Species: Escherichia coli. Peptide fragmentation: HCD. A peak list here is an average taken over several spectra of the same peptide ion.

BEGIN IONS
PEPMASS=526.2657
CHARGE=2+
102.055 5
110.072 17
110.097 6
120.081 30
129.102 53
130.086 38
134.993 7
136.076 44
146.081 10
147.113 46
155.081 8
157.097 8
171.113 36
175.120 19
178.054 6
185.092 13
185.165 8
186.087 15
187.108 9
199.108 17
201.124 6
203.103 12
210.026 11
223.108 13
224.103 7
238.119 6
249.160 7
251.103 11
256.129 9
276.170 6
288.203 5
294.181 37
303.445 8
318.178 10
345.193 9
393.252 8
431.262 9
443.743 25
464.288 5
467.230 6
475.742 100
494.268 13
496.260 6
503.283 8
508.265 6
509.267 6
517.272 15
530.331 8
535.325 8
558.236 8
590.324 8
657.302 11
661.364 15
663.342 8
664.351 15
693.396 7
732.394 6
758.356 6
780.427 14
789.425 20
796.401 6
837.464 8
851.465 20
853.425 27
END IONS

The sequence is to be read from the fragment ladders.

The precursor, m/z 526.2657 with charge state 2+, has neutral mass 1050.517 Da.

For the y series, read from the C-terminus and start from water plus a proton (19.018):
y1 147.113: +128.095 = K
y2 294.181: +147.068 = F
y3 393.252: +99.071 = V
y4 464.288: +71.036 = A
y5 535.325: +71.037 = A
y7 796.401: +261.076 = a gap that fits M(+15.99) + N (order open)
y8 853.425: +57.024 = G
MH+ exceeds the last y ion by 198.10, corresponding to a gap that fits P + T (order open)

b ladder, read from the N-terminal end, beginning with a proton (1.007):
b2 199.108: +198.101 = a gap that fits P + T (order open)
b3 256.129: +57.021 = G
b? 758.356: +502.227 = a gap that this step does not resolve
From the last b ion up to MH+ less water: 275.16 = a gap that fits F + K (order open)

Putting the steps together: [198.101]G[261.076]AAVFK. This is not a full sequence.

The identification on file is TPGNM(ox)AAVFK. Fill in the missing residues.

- TP: calculated 198.100, observed 198.101
- NM(ox): calculated 261.078, observed 261.076
Calculated mass 1050.517 Da; observed 1050.517 Da.

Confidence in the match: almost certain
Peak annotations: 475.742 (y9^2), 129.102 (y1-H2O), 147.113 (y1), 130.086 (y1-NH3), 294.181 (y2), 171.113 (a2), 120.081 (Imm-F), 853.425 (y8), 443.743 (y9-CH4SO^2), 789.425 (y8-CH4SO), 199.108 (b2), 494.268 (parent-CH4SO^2), 318.178 (int. AVF), 256.129 (b3), 155.081 (int. PG), 535.325 (y5), 558.236 (int. PGNM(ox)AA), 393.252 (y3), 796.401 (y7), 238.119 (b3-H2O), 276.170 (y2-H2O), 758.356 (b8), 467.230 (y9-NH3^2), 732.394 (y7-CH4SO), 464.288 (y4)